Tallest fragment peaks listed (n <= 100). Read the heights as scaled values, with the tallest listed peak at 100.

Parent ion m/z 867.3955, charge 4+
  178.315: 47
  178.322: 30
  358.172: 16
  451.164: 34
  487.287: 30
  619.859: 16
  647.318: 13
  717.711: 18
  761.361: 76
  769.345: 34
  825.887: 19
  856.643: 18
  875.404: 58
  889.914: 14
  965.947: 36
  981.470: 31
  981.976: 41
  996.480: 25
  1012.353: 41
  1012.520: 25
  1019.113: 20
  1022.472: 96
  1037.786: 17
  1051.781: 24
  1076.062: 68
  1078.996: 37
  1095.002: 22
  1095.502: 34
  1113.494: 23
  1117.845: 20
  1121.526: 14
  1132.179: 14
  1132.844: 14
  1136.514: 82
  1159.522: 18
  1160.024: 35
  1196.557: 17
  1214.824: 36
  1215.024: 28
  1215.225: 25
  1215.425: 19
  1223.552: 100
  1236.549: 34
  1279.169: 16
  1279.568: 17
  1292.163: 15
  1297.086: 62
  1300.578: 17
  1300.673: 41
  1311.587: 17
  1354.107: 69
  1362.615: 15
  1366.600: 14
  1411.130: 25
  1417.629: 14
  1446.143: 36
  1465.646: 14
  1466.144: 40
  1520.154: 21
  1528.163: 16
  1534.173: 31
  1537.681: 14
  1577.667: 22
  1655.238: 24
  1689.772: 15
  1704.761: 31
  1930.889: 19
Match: LLADGC[Carbamidomethyl]NNFQEHC[Carbamidomethyl]IAGLEPDAEQMAQHLER - 0.99
Formula: C144H224N44O50S3
Error: +0.8 ppm
Explained intensity: 57%
Cleavages seen: 18 of 29
Fragment assignments:
487.287 c5
647.318 c6
761.361 c7
769.345 z13²⁺
825.887 z14²⁺
875.404 c8
889.914 z16²⁺
965.947 c17²⁺
996.480 z8
1022.472 c9
1051.781 z27³⁺
1078.996 c19²⁺
1095.002 z19²⁺
1095.502 z19²⁺+i
1136.514 c20²⁺
1159.522 z20²⁺
1160.024 z20²⁺+i
1196.557 z10
1223.552 z21²⁺
1236.549 c22²⁺
1279.568 c11
1297.086 z22²⁺
1300.578 c23²⁺
1311.587 z11
1354.107 z23²⁺
1411.130 z24²⁺
1465.646 c26²⁺
1466.144 c26²⁺+i
1534.173 c27²⁺
1537.681 z13
1655.238 c29²⁺
1930.889 c17

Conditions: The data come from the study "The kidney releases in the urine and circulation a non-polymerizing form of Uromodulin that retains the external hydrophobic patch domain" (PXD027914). The enzyme used for digestion was trypsin. The fragments were produced by EThcD.